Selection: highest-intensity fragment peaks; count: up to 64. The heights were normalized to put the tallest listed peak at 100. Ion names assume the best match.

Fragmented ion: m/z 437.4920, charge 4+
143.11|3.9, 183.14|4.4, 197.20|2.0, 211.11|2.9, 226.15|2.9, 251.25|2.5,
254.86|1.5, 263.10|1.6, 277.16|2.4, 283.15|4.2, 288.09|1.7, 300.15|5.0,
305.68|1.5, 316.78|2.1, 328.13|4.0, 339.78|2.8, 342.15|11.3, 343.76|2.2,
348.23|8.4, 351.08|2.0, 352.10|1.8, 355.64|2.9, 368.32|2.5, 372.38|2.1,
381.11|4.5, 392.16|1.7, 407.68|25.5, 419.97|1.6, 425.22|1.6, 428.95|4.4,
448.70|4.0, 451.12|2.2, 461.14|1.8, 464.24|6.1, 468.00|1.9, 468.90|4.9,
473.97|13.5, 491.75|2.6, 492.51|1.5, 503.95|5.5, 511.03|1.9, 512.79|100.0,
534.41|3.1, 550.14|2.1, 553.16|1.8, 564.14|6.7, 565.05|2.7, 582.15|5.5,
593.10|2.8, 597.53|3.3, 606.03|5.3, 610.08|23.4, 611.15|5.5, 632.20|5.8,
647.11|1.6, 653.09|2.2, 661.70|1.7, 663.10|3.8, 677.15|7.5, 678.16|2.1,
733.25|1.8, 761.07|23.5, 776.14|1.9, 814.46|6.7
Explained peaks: y4 = 564.14 | y5 = 677.15 | y6 = 814.46 | y6 2+ = 407.68 | y7 2+ = 464.24 | y8 2+ = 512.79 | y8 3+ = 342.15 | y12 3+ = 473.97 | b2 = 328.13 | b5 = 610.08 | b5-NH3 = 593.10 | y4 isotope = 565.05 | b5 isotope = 611.15 | y5 isotope = 678.16
Matches:
1. VC(nem)PQGIPLHLFNRK 99%
Modified residues: N-ethylmaleimide on C2 | Mass error: -0.6 ppm | Matched intensity: 57% | Bonds covered: 7 of 13 | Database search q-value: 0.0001 | Order not shown by the fragments: V1-C2, P3-G5, F11-K14

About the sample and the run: The peptides result from digestion with trypsin. MS instrument: Orbitrap Fusion Lumos | fragmentation: HCD. Expect fragment mass errors of up to 0.5 m/z.